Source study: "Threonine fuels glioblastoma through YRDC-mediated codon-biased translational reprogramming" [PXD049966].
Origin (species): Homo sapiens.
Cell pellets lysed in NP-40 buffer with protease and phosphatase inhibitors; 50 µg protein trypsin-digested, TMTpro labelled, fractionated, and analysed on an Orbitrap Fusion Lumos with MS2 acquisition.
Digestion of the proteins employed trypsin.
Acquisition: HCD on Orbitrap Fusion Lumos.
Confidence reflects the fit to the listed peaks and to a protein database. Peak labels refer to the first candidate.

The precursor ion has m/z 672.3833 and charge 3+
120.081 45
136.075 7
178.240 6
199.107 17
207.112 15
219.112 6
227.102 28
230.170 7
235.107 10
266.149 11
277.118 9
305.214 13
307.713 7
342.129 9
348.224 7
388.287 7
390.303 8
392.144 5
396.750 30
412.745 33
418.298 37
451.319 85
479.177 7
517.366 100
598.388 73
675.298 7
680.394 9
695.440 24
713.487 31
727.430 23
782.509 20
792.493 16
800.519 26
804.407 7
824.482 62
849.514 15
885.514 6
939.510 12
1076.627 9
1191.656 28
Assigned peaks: y1 at 451.319, y2 at 598.388, y3 at 727.430, y4 at 824.482, y4^2 at 412.745, y5 at 939.510, b1 at 418.298, b2 at 517.366, b4 at 713.487, b5 at 800.519, b7 at 1076.627, b8 at 1191.656, b5-H2O at 782.509, a1 at 390.303, PE-CO internal at 199.107, SF-CO internal at 207.112, PE internal at 227.102, SF internal at 235.107, FE internal at 277.118, EDP internal at 342.129, FED internal at 392.144, SFED internal at 479.177, PVSFED internal at 675.298, imm(F) at 120.081, cleaved tag at 305.214
Ranked matches: {"[TMTpro]-LVPVSFEDPEFK[TMTpro]": 0.99}
Chemical formula: C83[13C]14H149N15[15N]4O26
Precursor mass error: +0.4 ppm
Explained intensity: 81%
Cleavages seen: 9 of 11
Protein's organism: Homo sapiens
Residues the ladder does not order: P3-V4, F6-E7